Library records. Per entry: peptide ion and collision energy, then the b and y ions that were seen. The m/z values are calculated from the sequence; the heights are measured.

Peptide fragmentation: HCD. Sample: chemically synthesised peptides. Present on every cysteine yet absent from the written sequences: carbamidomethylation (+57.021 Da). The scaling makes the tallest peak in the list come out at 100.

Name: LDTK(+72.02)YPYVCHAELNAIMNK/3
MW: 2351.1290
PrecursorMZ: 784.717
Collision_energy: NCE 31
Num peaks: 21
147.113 70 y1
229.118 100 b2
261.156 91 y2
330.166 26 b3
392.196 84 y3
505.280 13 y4
530.282 19 b4
576.317 10 y5
606.784 24 b9²⁺
690.360 22 y6
700.345 2 y12²⁺
775.353 4 b12²⁺
781.876 34 y13²⁺
803.444 28 y7
830.403 9 y14²⁺
932.487 15 y8
1003.524 52 y9
1011.992 1 y16²⁺
1140.583 18 y10
1212.561 33 b9
1822.861 7 y15

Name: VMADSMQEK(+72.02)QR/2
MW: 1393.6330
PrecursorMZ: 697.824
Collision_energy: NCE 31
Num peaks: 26
175.119 20 y1
231.116 72 b2
302.153 14 b3
303.178 23 y2
380.701 2 y5²⁺
417.180 7 b4
446.221 3 y6²⁺
489.737 2 y7²⁺
503.294 25 y3
504.212 5 b5
547.251 2 y8²⁺
582.769 1 y9²⁺
610.768 1 b10²⁺
632.336 34 y4
635.253 1 b6
648.290 1 y10²⁺
760.395 55 y5
763.311 1 b7
891.435 29 y6
892.354 1 b8
978.467 49 y7
1092.470 1 b9
1093.494 48 y8
1164.531 100 y9
1220.529 1 b10
1295.572 11 y10

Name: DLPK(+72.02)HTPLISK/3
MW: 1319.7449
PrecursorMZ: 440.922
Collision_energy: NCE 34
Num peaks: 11
147.113 59 y1
229.118 33 b2
234.145 100 y2
279.186 16 y5²⁺
347.229 37 y3
460.313 11 y4
498.298 14 y8²⁺
546.824 24 y9²⁺
557.366 55 y5
658.413 18 y6
795.472 29 y7

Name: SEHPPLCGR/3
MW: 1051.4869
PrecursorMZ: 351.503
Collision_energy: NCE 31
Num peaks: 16
175.119 22 y1
196.589 1 y3²⁺
232.140 100 y2
274.627 1 b5²⁺
301.658 2 y5²⁺
350.184 3 y6²⁺
354.141 6 b3
392.171 17 y3
418.713 1 y7²⁺
451.194 3 b4
483.235 1 y8²⁺
505.255 2 y4
548.246 2 b5
602.308 2 y5
661.330 1 b6
699.361 2 y6

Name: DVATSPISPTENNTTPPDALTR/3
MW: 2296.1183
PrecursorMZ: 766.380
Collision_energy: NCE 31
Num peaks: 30
175.119 21 y1
215.103 48 b2
276.167 4 y2
286.140 20 b3
288.161 3 y5²⁺
336.687 4 y6²⁺
385.214 35 y7²⁺
389.251 5 y3
460.288 15 y4
474.219 5 b5
486.261 1 y9²⁺
571.272 3 b6
575.315 30 y5
672.367 8 y6
684.356 5 b7
715.350 5 y13²⁺
763.876 4 y14²⁺
769.420 100 y7
807.392 2 y15²⁺
868.441 1 b9
870.468 18 y8
912.460 6 y17²⁺
971.516 7 y9
1042.019 2 y20²⁺
1085.559 3 y10
1098.531 1 b11
1212.574 4 b12
1326.617 1 b13
1328.644 2 y12
1528.713 2 b15

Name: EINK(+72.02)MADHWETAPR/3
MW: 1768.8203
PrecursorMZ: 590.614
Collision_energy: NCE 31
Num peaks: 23
175.119 70 y1
243.134 10 b2
272.172 25 y2
287.153 2 y5²⁺
343.209 7 y3
357.177 6 b3
380.189 2 b6²⁺
380.193 2 y6²⁺
448.722 28 y7²⁺
506.232 18 b8²⁺
506.236 18 y8²⁺
541.754 11 y9²⁺
573.299 100 y5
607.275 69 y10²⁺
707.333 22 y11²⁺
759.371 25 b6
759.378 25 y6
764.354 31 y12²⁺
896.437 14 y7
1011.456 11 b8
1011.464 11 y8
1082.501 7 y9
1213.542 10 y10

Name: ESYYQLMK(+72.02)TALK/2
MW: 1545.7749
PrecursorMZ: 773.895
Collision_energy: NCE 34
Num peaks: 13
147.113 40 y1
217.082 27 b2
260.197 25 y2
331.234 26 y3
380.145 19 b3
432.282 56 y4
632.398 54 y5
763.438 92 y6
784.351 4 b6
876.522 100 y7
1004.581 66 y8
1167.644 41 y9
1330.708 5 y10

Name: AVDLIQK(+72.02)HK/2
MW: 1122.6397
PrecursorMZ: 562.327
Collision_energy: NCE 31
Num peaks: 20
147.113 18 y1
171.113 74 b2
284.172 41 y2
286.140 100 b3
306.677 1 y4²⁺
363.219 11 y5²⁺
399.224 30 b4
419.761 24 y6²⁺
477.274 46 y7²⁺
484.288 39 y3
512.308 6 b5
526.809 22 y8²⁺
612.346 55 y4
640.366 1 b6
725.430 66 y5
838.515 27 y6
840.483 2 b7
953.541 96 y7
977.541 2 b8
1052.610 2 y8

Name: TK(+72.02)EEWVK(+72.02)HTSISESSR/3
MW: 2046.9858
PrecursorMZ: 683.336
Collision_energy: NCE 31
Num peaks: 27
175.119 84 y1
262.151 2 y2
283.132 54 y5²⁺
302.171 100 b2
349.183 4 y3
383.190 12 y7²⁺
431.214 39 b3
478.226 2 y4
502.244 15 y9²⁺
523.264 3 b7²⁺
560.256 12 b4
565.258 36 y5
591.793 11 b8²⁺
602.302 30 y10²⁺
651.836 16 y11²⁺
678.342 13 y6
685.833 1 b10²⁺
744.876 18 y12²⁺
746.336 3 b5
765.374 31 y7
809.397 36 y13²⁺
845.404 4 b6
866.421 43 y8
873.918 84 y14²⁺
1003.480 39 y9
1203.596 13 y10
1302.665 1 y11

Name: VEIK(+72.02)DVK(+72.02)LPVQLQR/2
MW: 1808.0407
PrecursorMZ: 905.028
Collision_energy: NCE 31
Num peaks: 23
175.119 38 y1
229.118 49 b2
303.178 11 y2
342.202 17 b3
416.262 12 y3
542.318 9 b4
544.320 23 y4
633.371 5 b10²⁺
634.372 4 y10²⁺
643.389 6 y5
657.345 16 b5
734.430 3 y11²⁺
740.441 100 y6
756.414 8 b6
790.972 1 y12²⁺
853.525 38 y7
956.530 7 b7
1053.641 53 y8
1069.614 1 b8
1152.710 22 y9
1267.737 38 y10
1467.853 13 y11
1580.937 4 y12

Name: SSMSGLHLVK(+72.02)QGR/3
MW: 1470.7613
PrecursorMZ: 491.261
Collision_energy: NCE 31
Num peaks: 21
175.071 47 b2
175.119 61 y1
232.140 10 y2
280.661 3 y4²⁺
306.112 3 b3
360.199 47 y3
407.200 4 b8²⁺
450.165 2 b5
455.267 50 y7²⁺
540.320 18 y9²⁺
560.315 38 y4
563.249 1 b6
583.836 100 y10²⁺
649.356 64 y11²⁺
659.383 57 y5
692.872 14 y12²⁺
772.468 65 y6
813.392 1 b8
909.526 25 y7
1079.632 2 y9
1166.664 6 y10